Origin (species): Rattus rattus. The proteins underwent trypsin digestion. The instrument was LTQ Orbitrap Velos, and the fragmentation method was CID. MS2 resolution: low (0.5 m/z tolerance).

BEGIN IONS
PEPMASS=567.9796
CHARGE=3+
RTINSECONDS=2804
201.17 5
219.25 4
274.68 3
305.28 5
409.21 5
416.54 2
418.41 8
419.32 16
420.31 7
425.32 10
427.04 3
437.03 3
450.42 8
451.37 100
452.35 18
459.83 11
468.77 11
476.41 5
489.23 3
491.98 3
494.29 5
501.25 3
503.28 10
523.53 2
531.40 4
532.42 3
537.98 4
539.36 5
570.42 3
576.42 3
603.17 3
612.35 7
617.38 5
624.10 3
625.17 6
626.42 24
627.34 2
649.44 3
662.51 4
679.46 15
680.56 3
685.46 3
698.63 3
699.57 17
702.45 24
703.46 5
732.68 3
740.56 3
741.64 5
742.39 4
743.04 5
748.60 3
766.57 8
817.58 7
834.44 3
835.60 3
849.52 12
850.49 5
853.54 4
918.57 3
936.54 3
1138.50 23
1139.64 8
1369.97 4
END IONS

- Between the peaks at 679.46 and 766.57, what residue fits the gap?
  The gap is 87.11, which matches serine (S), residue mass 87.03.

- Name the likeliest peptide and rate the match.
  (itraq8)-NGPEFSSDIK(itraq8)
Confidence: high, 99%
Lower-ranked matches: n/a

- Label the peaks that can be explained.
  y1+ at 451.37, b4+ at 702.45, b9++ at 626.42, b8+ at 1138.50, y1+ iso1 at 452.35, b1+ at 419.32, y3+ at 679.46, b5+ at 849.52, b6++ at 468.77, b6-H2O++ at 459.83, b5++ at 425.32, b7-H2O++ at 503.28, y4+ at 766.57, b8+ iso1 at 1139.64, b9-H2O++ at 617.38, b4+ iso1 at 703.46, b5+ iso1 at 850.49, b2+ at 476.41, y3-NH3+ at 662.51, y5+ at 853.54, b4-NH3+ at 685.46, y3+ iso1 at 680.56, b6+ at 936.54, y4-H2O+ at 748.60

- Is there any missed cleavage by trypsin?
  Missed cleavages: none.

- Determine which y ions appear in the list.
  y1, y3, y4 and y5.

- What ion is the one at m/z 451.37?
  At m/z 451.37: y1+, corresponding to the last residue (K), charge 1+.